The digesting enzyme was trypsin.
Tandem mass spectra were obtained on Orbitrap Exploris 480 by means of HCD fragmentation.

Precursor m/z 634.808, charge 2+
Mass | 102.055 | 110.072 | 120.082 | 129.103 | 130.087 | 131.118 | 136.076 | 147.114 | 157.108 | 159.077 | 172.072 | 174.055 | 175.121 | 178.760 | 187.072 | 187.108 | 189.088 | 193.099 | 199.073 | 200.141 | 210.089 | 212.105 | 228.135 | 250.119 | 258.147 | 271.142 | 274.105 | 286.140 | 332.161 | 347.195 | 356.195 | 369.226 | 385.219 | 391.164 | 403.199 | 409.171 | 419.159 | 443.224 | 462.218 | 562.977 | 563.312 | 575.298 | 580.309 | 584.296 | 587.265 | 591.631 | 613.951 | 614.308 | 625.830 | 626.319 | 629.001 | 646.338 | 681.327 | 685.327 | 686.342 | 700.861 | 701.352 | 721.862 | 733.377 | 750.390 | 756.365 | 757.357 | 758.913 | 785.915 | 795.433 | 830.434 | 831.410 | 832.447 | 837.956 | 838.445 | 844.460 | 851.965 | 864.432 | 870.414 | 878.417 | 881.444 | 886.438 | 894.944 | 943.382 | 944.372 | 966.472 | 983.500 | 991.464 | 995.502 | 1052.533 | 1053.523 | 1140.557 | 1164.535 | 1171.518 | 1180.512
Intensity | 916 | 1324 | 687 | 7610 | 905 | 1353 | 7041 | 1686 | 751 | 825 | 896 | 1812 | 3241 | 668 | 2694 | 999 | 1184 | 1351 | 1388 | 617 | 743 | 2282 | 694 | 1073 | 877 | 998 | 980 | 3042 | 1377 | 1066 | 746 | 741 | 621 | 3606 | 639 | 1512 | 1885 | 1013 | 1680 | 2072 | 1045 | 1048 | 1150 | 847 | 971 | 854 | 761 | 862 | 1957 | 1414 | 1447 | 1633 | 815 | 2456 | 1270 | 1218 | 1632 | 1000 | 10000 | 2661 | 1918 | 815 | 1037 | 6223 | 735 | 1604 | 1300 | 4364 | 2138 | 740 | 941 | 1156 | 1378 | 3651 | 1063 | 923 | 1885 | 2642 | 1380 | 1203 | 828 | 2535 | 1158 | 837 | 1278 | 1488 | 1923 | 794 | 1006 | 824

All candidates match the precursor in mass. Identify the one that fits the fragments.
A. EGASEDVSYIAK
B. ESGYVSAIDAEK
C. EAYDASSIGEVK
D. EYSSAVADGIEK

Option B.

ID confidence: near certain
Fragment annotation: y1 147.114, y3 347.195, y4 462.218, y6 646.338, y7 733.377, y8 832.447, y9 995.502, y10 1052.533, b3 274.105, y1-H2O 129.103, y1-NH3 130.087, y2-H2O 258.147, b2-H2O 199.073, b4-H2O 419.159, a1 102.055, a2 189.088, immonium Y 136.076